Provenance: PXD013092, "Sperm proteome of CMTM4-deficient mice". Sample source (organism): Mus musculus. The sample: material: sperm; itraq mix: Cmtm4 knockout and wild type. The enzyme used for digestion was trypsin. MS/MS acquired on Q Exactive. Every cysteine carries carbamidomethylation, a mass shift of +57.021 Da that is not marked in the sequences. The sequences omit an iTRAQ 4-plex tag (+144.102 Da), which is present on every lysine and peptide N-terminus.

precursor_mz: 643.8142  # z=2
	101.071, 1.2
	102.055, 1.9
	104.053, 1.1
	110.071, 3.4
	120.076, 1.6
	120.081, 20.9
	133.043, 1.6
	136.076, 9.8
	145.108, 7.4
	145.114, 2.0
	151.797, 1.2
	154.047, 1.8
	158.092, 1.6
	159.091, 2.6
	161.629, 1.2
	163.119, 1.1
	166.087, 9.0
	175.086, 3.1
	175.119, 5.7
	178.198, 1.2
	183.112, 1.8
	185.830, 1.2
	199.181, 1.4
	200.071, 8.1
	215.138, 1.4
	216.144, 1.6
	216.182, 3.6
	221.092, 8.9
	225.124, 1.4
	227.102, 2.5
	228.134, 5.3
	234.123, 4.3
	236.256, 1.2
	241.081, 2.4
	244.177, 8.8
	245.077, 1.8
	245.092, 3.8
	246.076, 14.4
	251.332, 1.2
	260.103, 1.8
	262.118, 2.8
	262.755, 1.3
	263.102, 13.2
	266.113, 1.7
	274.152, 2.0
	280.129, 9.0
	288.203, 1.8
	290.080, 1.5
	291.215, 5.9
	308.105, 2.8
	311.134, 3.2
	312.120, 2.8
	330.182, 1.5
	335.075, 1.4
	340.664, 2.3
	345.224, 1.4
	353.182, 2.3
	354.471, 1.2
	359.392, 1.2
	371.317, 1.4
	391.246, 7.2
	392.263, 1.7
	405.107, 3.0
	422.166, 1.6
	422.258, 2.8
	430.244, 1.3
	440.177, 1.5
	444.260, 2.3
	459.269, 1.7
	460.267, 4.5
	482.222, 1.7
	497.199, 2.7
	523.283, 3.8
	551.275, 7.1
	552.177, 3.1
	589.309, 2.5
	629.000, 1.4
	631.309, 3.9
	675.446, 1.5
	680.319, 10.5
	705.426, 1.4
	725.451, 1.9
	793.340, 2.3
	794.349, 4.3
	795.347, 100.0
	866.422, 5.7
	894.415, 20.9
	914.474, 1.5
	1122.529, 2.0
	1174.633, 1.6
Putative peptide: VFCEDVINF
How sure: confident, 99%
Also possible: none
PTMs: only the fixed ones
Chemical formula: C56[13C]3H87N12[15N]O17S
Calculated monoisotopic mass: 1285.6135 Da
Mass error: +0.3 ppm
Intensity explained: 59%
From protein: Dynein axonemal heavy chain 8 (Dnah8, Q91XQ0)
Taxon: Mus musculus
Precursor neutral mass: 1285.614 Da
Cleavage: one end was not made by the enzyme
Labelled peaks: 166.087: y1; 280.129: y2; 244.177: b1; 391.246: b2; 551.275: b3; 680.319: b4; 795.347: b5; 894.415: b6; 262.118: y2-H2O; 263.102: y2-NH3; 216.182: a1; 523.283: a3; 866.422: a6; 228.134: int(IN); 245.077: int(ED); 290.080: int(CE); 308.105: int(FC); 405.107: int(CED); 552.177: int(FCED); 102.055: immonium E; 120.081: immonium F; 133.043: immonium C(cam); 145.108: intact tag